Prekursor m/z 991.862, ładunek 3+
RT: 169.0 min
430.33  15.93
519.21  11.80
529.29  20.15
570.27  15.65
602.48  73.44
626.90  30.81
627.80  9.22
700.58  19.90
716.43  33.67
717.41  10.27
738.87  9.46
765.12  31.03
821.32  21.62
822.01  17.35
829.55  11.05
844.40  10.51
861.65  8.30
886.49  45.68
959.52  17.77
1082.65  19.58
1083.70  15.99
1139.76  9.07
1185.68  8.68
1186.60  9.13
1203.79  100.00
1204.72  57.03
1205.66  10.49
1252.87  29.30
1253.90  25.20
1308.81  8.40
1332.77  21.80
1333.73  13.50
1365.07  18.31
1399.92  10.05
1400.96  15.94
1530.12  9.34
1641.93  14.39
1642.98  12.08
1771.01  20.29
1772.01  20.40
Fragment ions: y7 (716.43), y8 +Q (844.40), y9 +N[Deamidated] (959.52), y11 +PF (1203.79), y11^2 (602.48), y12 +E (1332.77), y15^2 +FEI (861.65), b3 +[TMT6plex]-TVV (529.29), b5 +WN (829.55), b6 +G (886.49), b8 +PV (1082.65), b9 +G (1139.76), b10 +I (1252.87), b10^2 (626.90), b11 +F (1399.92), b11^2 (700.58), b12^2 +E (765.12), b13 +I (1641.93), b13^2 (821.32), b14 +E (1771.01), b23^2 (1365.07), y11-18 (1185.68), y11-17 (1186.60), y4 or b2 (430.33), y7 13C (717.41), b8 13C (1083.70), y11 13C (1204.72), b10 13C (1253.90), y12 13C (1333.73), b13 13C (1642.98), b14 13C (1772.01)
Top candidate: [TMT6plex]-TVVWNGPVGIFEIEPFN[Deamidated]QGTQAIAR, leaning or [TMT6plex]-TVVWNGPVGIFEIEPFNQGTQ[Deamidated]AIAR, doubtful or [TMT6plex]-TVVWNGPVGIFEIEPFNQ[Deamidated]GTQAIAR, doubtful
The site of the modification is ambiguous.
From protein: Phosphoglycerate kinase (PGK, A0SNX2); Residues: 316-340; Protein's organism: Paratrimastix pyriformis; Observed mass: 2972.564 Da

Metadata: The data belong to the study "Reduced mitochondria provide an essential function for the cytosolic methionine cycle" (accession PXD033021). Origin (species): Paratrimastix pyriformis. For digestion, trypsin was used. Instrument = Orbitrap Fusion; fragmentation = CID. Expect fragment mass errors of up to 0.5 m/z.